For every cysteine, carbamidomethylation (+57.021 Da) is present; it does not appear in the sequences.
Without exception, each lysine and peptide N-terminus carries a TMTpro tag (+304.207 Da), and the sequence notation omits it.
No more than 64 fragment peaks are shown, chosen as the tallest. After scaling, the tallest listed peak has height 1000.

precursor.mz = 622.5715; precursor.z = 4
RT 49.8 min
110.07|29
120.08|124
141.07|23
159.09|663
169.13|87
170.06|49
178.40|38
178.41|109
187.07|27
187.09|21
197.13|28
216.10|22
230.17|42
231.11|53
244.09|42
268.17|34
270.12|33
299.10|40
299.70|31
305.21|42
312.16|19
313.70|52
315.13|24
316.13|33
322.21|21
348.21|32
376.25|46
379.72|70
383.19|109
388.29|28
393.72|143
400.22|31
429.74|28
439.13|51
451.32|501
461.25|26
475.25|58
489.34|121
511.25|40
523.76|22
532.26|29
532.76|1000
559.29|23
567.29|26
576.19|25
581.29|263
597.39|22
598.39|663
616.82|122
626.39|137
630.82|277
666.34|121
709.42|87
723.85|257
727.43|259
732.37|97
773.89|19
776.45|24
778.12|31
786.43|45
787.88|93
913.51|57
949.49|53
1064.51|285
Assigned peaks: 110.07 (Imm-H) | 120.08 (Imm-F) | 159.09 (Imm-W) | 169.13 (int(PV-CO)) | 187.07 (int(AD)) | 197.13 (int(PV)) | 244.09 (int(DQ)) | 268.17 (int(PVA)) | 299.70 (y2 2+) | 305.21 (whole tag) | 312.16 (int(DPV)) | 313.70 (b3 2+) | 315.13 (int(ADQ)) | 316.13 (int(WE)) | 376.25 (b1) | 383.19 (int(DPVA)) | 393.72 (b4 2+) | 439.13 (int(CYD)) | 451.32 (y1) | 475.25 (b5 2+) | 489.34 (b2) | 511.25 (int(PVADQ)) | 523.76 (b6-H2O 2+) | 532.76 (b6 2+) | 576.19 (int(HCYD)) | 581.29 (b7 2+) | 598.39 (y2) | 626.39 (b3) | 630.82 (b8 2+) | 666.34 (b9 2+) | 709.42 (y3-H2O) | 723.85 (b10 2+) | 727.43 (y3) | 786.43 (b4) | 787.88 (b11 2+) | 913.51 (y4) | 949.49 (b5) | 1064.51 (b6)
Possible identities:
- ALHCYDPVADQWEFK 99%
PTMs: only the fixed ones
Chemical formula: C102[13C]14H169N23[15N]4O31S
Precursor error: +0.8 ppm
Cleavages seen: 14 of 14
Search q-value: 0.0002
Source protein: Kelch-like protein 26 (KLHL26, Q53HC5)
Organism: Homo sapiens
Precursor neutral mass: 2486.257 Da
Residues the ladder does not order: none

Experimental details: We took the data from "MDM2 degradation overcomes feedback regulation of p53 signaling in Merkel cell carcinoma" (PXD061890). The sample was prepared from Homo sapiens. Proteins were cut into peptides with trypsin. Instrument used: Orbitrap Fusion Lumos. Fragmentation used: HCD.